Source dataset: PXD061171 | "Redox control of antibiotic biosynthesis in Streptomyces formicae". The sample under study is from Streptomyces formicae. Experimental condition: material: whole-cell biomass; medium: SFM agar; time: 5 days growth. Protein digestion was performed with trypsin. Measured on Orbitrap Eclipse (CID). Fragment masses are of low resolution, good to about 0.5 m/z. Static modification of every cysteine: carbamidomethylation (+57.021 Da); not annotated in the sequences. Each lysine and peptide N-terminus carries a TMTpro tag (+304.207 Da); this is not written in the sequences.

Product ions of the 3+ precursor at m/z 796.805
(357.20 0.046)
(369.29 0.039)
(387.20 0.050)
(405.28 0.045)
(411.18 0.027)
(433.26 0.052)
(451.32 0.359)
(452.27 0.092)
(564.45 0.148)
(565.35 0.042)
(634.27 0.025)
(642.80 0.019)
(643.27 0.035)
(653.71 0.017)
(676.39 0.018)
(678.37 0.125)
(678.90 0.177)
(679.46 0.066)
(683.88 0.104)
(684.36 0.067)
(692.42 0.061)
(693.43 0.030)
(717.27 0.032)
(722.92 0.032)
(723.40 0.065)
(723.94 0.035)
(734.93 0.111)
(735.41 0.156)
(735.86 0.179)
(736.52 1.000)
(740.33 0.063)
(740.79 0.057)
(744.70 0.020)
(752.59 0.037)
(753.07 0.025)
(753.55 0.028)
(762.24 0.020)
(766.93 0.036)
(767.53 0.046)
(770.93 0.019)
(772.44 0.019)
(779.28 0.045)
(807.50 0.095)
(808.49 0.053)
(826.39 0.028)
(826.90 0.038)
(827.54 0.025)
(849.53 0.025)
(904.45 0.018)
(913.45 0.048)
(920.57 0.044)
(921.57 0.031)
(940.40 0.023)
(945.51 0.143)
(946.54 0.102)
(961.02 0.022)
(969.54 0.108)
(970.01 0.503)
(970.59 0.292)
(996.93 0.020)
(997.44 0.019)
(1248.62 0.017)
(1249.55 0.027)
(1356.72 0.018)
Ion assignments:
mz,ion
970.01,b17²⁺
451.32,y1
735.41,b13²⁺
564.45,y2
945.51,b8
678.37,b12²⁺
946.54,b8+i
807.50,y4
452.27,y1+i
692.42,y3
808.49,y4+i
405.28,a2
920.57,y5
565.35,y2+i
921.57,y5+i
693.43,y3+i
Shortlist:
1) GAPGTGSLPLEALLDQLK	0.90
Monoisotopic mass: 2387.3921 Da; Share of listed intensity explained: 38%; Bond coverage: 7 of 17; Protein match: Hydroxypyruvate isomerase (KY5_6539c, A0A291QJ56); Organism: Streptomyces formicae; Neutral mass: 2387.393 Da